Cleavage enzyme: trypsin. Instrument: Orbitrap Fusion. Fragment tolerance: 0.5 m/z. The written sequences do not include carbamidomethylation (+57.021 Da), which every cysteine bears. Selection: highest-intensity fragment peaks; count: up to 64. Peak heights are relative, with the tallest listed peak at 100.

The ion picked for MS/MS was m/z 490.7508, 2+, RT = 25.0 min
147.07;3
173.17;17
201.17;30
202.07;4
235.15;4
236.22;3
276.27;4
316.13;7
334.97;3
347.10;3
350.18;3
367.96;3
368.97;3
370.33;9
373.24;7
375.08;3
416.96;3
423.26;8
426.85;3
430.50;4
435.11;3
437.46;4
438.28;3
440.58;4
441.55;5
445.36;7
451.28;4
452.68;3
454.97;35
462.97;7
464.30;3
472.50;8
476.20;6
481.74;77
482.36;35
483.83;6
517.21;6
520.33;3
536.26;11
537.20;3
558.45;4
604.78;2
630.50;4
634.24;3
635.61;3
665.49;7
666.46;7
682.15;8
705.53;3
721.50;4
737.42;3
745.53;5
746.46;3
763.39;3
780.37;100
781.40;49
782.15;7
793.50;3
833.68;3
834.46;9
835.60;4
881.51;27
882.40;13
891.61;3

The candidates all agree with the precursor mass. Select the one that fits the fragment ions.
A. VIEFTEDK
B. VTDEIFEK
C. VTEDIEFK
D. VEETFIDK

VTDEIFEK, option B.

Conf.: 99%
Assigned peaks: y1 at 147.07; a2 at 173.17; b2 at 201.17; y2 at 276.27; b3 at 316.13; y3 at 423.26; b4 at 445.36; prec-H2O 2+ at 481.74; y4 at 536.26; y4 isotope at 537.20; b5 at 558.45; y5 at 665.49; b6 at 705.53; y6-NH3 at 763.39; y6 at 780.37; y6 isotope at 781.40; b7 at 834.46; b7 isotope at 835.60; y7 at 881.51; y7 isotope at 882.40